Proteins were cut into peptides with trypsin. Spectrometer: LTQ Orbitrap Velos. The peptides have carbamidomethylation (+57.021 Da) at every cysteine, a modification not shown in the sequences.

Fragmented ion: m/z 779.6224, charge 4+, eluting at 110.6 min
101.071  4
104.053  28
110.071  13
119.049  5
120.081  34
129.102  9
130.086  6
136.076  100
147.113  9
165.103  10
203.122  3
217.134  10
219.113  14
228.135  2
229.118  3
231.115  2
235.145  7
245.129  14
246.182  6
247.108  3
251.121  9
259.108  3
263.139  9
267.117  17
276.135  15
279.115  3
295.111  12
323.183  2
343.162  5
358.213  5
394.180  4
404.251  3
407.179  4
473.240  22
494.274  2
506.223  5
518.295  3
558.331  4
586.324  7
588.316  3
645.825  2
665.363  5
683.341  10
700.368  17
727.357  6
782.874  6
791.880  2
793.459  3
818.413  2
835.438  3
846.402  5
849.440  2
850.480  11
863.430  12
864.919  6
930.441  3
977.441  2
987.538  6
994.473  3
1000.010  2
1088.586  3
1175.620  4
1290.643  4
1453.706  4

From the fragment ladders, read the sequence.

Neutral mass 3114.460 Da (precursor m/z 779.6224, 4+).

y ladder, starting at 19.018 for water plus a proton, read from the C-terminus:
y1 147.113: +128.095 = K
y2 246.182: +99.069 = V
y4 404.251: +158.069 = a gap that fits A + S, or G + T (order open)
y5 518.295: +114.044 = N
y6 665.363: +147.068 = F
y7 793.459: +128.096 = K
y8 850.480: +57.021 = G
y9 987.538: +137.058 = H
y10 1088.586: +101.048 = T
y11 1175.620: +87.034 = S
y12 1290.643: +115.023 = D
y13 1453.706: +163.063 = Y
How far from the last y ion to MH+? 1661.76 = unidentified residues

b ladder, read from the N-terminal end, beginning with a proton (1.007):
b2 245.129: +244.122 = a gap that fits F + P, or L/I + M (order open)
b3 358.213: +113.084 = L/I
b4 473.240: +115.027 = D
b5 586.324: +113.084 = L/I
b6 700.368: +114.044 = N
b7 863.430: +163.062 = Y
b8 994.473: +131.043 = M

From b 994.473, y 1453.706 and the neutral mass: 668.30 = unidentified residues

Together the steps give <244.122>LDLNYM<668.30>YDSTHGKFN<158.069>VK, with each open stretch written as its mass. I and L are not distinguished.

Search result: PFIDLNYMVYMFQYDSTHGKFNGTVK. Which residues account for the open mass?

PF accounts for the 244.122 gap (calc. 244.121).
VYMFQ accounts for the 668.30 gap (calc. 668.299).
GT accounts for the 158.069 gap (calc. 158.069).
Whole peptide: calculated 3114.462 Da, measured 3114.460.

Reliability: 99%
Labelled peaks: Imm-Q 101.071, Imm-M 104.053, Imm-H 110.071, Imm-F 120.081, y1-H2O 129.102, y1-NH3 130.086, Imm-Y 136.076, y1 147.113, internal MV-CO 203.122, a2 217.134, internal LN 228.135, internal ID 229.118, internal MV 231.115, internal VY-CO 235.145, b2 245.129, y2 246.182, internal MF-CO 251.121, internal VY 263.139, internal YM-CO 267.117, internal FQ 276.135, internal MF 279.115, internal YM 295.111, internal HGK 323.183, internal DLN 343.162, b3 358.213, internal YMV 394.180, y4 404.251, b4 473.240, y9(2+) 494.274, internal DLNY 506.223, y5 518.295, a5 558.331, b5 586.324, y11(2+) 588.316, y12(2+) 645.825, y6 665.363, b6-NH3 683.341, b6 700.368, y13(2+) 727.357, y14-NH3(2+) 782.874, y7 793.459, a7 835.438, b7-NH3 846.402, y8 850.480, b7 863.430, y15(2+) 864.919, y16(2+) 930.441, b8-NH3 977.441, y9 987.538, b8 994.473, y10 1088.586, y11 1175.620, y12 1290.643, y13 1453.706